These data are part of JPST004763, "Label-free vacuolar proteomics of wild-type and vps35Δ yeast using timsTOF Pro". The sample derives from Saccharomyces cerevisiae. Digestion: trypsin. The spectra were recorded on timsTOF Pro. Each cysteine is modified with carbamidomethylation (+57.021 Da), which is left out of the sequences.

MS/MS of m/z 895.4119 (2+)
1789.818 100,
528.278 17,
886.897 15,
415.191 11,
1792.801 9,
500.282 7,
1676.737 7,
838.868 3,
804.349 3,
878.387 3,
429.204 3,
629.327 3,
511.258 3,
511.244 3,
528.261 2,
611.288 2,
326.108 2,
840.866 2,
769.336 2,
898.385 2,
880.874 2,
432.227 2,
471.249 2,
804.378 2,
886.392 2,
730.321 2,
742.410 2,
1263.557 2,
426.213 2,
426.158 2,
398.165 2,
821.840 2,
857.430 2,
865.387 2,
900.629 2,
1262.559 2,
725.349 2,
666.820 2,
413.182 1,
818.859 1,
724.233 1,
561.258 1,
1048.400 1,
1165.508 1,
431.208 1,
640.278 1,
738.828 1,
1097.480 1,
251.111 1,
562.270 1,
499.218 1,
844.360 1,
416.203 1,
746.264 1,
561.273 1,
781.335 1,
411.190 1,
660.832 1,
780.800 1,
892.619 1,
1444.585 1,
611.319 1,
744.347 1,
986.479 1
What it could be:
#1 ISNNVTLDENEEQER 99%
Modified residues: none
Formula: C71H116N22O32
Calculated monoisotopic mass: 1788.8126 Da
Precursor mass error: -1.9 ppm
Share of listed intensity explained: 72%
Source protein: CRE-binding bZIP protein SKO1 (SKO1, Q02100)
Protein positions: 416-430
Organism: Saccharomyces cerevisiae
Neutral mass: 1788.809 Da
Explained peaks: 415.191 y3-NH3, 429.204 b4, 432.227 y3, 500.282 a5, 511.244 b5-NH3, 528.278 b5, 561.258 y4, 611.319 b6-H2O, 629.327 b6, 742.410 b7, 804.349 y6, 838.868 y14^2, 857.430 b8, 886.392 parent-H2O^2, 886.897 parent-NH3^2, 986.479 b9, 1048.400 y8, 1262.559 y10, 1263.557 y10 isotope, 1676.737 y14, 1789.818 parent